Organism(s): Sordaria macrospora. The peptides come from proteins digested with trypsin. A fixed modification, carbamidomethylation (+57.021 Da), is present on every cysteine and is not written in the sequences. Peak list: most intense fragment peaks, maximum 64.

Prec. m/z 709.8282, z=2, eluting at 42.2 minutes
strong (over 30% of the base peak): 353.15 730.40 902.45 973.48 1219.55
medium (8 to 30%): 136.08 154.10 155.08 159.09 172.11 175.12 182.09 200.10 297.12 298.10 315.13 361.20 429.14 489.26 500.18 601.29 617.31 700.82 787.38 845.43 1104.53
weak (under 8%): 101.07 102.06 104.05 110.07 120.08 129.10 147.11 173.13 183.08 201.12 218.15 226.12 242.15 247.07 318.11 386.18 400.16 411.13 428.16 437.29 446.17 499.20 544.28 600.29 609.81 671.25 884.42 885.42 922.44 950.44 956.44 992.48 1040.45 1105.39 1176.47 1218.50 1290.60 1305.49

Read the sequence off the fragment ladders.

A precursor at m/z 709.8282 with charge 2+ means a neutral mass of 1417.642 Da.

Starting from water plus a proton (19.018), the y series reads from the C-terminus:
y1 175.12: +156.10 = R
y2 361.20: +186.08 = W
y3 489.26: +128.06 = Q
y4 617.31: +128.05 = Q
y5 730.40: +113.09 = L/I
y6 845.43: +115.03 = D
y7 902.45: +57.02 = G
y8 973.48: +71.03 = A
y9 1104.53: +131.05 = M
y10 1219.55: +115.02 = D
y11 1290.60: +71.05 = A
Step from the last y ion to MH+: 128.05 = Q

b ladder, read from the N-terminal end, beginning with a proton (1.007):
b2 200.10: +199.09 = a gap, perhaps A + Q
b3 315.13: +115.03 = D
b4 446.17: +131.04 = M

The matching peptide is QADMAGDIQQWR; 1417.641 Da is its calculated mass. These steps cannot tell L from I.

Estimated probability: 99%
Fragment annotation: a1 101.07 | Imm-M 104.05 | Imm-W 159.09 | a2 172.11 | y1 175.12 | b2-H2O 182.09 | b2-NH3 183.08 | b2 200.10 | internal IQ 242.15 | internal DM 247.07 | b3-H2O 297.12 | b3-NH3 298.10 | b3 315.13 | internal ADM 318.11 | y2 361.20 | b4-H2O 428.16 | b4-NH3 429.14 | b4 446.17 | y3 489.26 | b5-H2O 499.20 | b5-NH3 500.18 | y4-NH3 600.29 | y4 617.31 | b7-H2O 671.25 | prec-H2O 2+ 700.82 | y5 730.40 | y6 845.43 | y7-NH3 885.42 | y7 902.45 | y8 973.48 | b10-H2O 1040.45 | y9 1104.53 | y10 1219.55 | y11 1290.60